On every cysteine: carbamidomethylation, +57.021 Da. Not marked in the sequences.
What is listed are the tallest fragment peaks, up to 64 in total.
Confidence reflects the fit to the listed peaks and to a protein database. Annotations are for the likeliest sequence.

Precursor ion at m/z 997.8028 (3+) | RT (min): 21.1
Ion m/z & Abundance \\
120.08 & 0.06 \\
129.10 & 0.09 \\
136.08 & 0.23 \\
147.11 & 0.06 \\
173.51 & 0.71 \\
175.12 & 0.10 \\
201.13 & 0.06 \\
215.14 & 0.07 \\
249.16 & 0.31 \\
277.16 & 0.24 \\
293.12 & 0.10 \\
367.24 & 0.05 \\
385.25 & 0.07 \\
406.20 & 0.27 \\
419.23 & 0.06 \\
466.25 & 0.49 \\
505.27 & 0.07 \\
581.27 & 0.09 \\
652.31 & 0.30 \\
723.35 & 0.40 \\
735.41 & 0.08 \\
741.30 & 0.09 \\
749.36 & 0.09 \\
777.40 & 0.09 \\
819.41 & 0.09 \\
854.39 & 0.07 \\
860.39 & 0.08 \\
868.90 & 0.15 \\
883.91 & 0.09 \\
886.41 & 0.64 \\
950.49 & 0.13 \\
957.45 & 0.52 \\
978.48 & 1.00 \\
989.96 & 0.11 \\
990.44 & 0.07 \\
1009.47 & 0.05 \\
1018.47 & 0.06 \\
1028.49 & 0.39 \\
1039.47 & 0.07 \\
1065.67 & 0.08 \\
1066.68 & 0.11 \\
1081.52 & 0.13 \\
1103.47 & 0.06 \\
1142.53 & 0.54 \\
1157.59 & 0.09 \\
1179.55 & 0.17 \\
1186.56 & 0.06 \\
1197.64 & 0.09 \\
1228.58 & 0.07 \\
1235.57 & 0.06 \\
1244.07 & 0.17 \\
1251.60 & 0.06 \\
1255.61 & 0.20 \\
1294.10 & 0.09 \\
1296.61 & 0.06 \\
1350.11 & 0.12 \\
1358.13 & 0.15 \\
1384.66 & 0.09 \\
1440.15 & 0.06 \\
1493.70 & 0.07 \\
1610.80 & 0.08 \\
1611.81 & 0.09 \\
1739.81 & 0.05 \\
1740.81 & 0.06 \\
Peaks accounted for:
mz,ion
175.12,y1
466.25,y4
581.27,y5
652.31,y6
723.35,y7
886.41,y8
957.45,y9
1028.49,y10
1142.53,y11
1255.61,y12
1384.66,y13
1740.81,y17
1179.55,y22^2+
1244.07,y23^2+
1358.13,y25^2+
277.16,b2
406.20,b3
505.27,b4
1251.60,b10
1493.70,b13
868.90,b15^2+
1235.57,y23-17^2+
860.39,b15-17^2+
1009.47,b18-17^2+
249.16,a2
293.12,internal YE
136.08,Imm-Y
Sequences that fit: {"IYEVEGM[Oxidation]RWAGNANELNAAYAADGYAR": "weak, 60%", "IYEVEGMRW[Oxidation]AGNANELNAAYAADGYAR": "very weak, 35%"}
Observed mass: 2990.387 Da

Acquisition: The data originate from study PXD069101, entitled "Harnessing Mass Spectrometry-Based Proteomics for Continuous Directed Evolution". This one is from Saccharomyces cerevisiae. Yeast OrthoRep populations carrying the Arabidopsis methionine synthases AtMS1 or AtMS2 were continuously evolved under rising selenomethionine in methionine-free medium. Label-free untargeted proteomics compared evolved with unevolved (starter) populations of each enzyme to assess target enzyme abundance and host methionine metabolic adaptation. Cleaved with trypsin. Precursor fragmentation: HCD.